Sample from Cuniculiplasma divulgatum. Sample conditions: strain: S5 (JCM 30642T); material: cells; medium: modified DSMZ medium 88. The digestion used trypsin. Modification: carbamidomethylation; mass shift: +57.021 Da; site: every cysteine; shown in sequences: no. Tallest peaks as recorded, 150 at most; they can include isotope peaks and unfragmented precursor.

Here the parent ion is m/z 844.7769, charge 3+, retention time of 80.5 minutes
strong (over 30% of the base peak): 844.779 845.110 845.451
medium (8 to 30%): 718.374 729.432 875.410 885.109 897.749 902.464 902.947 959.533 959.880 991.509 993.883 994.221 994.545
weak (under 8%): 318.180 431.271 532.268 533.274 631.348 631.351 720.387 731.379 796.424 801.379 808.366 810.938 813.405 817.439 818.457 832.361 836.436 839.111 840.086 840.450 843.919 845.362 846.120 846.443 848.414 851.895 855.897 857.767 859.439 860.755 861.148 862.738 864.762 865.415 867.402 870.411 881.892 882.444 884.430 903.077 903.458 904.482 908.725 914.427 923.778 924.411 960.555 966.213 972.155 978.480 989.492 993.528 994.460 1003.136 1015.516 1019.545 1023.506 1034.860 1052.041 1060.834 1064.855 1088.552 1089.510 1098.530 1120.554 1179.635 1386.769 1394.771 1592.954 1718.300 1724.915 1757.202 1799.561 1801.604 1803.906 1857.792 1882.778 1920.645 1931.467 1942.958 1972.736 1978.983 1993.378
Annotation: y4+ (532.268) | y5+ +V (631.348) | y6+ +S (718.374) | y7+ +V (817.439) | y8+ +S (904.482) | y9+ +S (991.509) | y10+ +E (1120.554) | y17+ (1803.906) | y17++ (902.464) | b3+ +AVF (318.180) | b4+ +L (431.271) | b7+ +GQL (729.432) | b14-H2O+ (1394.771) | p-NH3+++ (839.111) | p+++ (844.779) | p+++ iso1 (845.110) | p+++ iso2 (845.451)
Possible sequences:
1) AVFLGQLPGDISTLESSVSVDEIR, 90%
Molecular formula: C111H182N28O39
Calculated mass: 2531.3119 Da
Mass error: -1.2 ppm
Cleavages seen: 10 of 23